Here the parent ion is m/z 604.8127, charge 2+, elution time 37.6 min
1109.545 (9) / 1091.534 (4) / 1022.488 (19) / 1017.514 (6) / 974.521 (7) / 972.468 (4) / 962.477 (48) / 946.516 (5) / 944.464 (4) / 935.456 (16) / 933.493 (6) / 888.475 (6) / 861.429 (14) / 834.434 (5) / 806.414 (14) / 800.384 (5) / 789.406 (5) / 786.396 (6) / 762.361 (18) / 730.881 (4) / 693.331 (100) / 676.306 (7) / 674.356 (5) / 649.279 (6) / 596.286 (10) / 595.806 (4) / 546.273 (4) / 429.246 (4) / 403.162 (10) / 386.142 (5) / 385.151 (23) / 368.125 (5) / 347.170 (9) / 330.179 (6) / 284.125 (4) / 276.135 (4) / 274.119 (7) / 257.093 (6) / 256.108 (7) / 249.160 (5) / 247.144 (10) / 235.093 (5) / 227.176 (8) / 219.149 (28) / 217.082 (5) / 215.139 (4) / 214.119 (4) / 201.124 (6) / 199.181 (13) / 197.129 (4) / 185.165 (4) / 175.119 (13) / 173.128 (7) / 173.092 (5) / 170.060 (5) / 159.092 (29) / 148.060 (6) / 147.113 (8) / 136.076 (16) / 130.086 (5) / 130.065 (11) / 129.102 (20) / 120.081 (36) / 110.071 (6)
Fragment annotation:
- imm(F), 120.081
- y1, 148.060
- y2-18, 217.082
- a2, 219.149
- y2, 235.093
- b2, 247.144
- b3-18, 330.179
- b4-18, 429.246
- y9-18^2, 546.273
- prec-18^2, 595.806
- y5, 649.279
- y6, 762.361
- y7, 861.429
- y8-18, 944.464
- y8, 962.477
- b8, 974.521
- y9-18, 1091.534
- y9, 1109.545
Plausible peptides:
#1 VFTVLREESE (confidence 0.99)
Formula: C53H85N13O19; Precursor mass error: +2.0 ppm; Explained intensity: 31%; Bonds covered: 7 of 9; Observed mass: 1207.611 Da; Residues whose order the peaks leave open: R6-E8

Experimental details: enzyme=trypsin. The instrument was Orbitrap Fusion Lumos.